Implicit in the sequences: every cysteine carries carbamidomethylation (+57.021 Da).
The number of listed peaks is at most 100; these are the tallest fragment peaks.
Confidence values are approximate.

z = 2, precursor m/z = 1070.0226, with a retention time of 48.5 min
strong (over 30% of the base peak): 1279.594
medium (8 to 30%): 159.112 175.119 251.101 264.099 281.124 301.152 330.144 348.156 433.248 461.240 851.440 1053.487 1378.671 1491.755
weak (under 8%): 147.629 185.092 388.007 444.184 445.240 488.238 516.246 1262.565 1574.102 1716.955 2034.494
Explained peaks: 159.11 a2, 175.12 y1, 185.09 PS internal, 251.10 SY internal, 301.15 b3, 330.14 PSY-H2O internal, 348.16 PSY internal, 461.24 PSYL internal, 851.44 y7, 1053.49 y9, 1262.57 y11-NH3, 1279.59 y11, 1378.67 y12, 1491.76 y13
First choice: SVNPSYLVPESDYSNNVVR (prob. 0.90)
Formula: C93H143N25O33 | Calculated monoisotopic mass: 2138.0280 Da | Precursor mass error: +1.2 ppm | Bond coverage: 7 of 18 | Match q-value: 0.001 | Termini: one end was not made by the enzyme

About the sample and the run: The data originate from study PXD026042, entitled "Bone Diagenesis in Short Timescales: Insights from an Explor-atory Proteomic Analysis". The sample was taken from Rattus rattus. Recorded for this sample: material: limb bone; extract: acid-insoluble guanidine hydrochloride extract. The sample was digested using trypsin. Measurements were performed with Q Exactive HF as the instrument.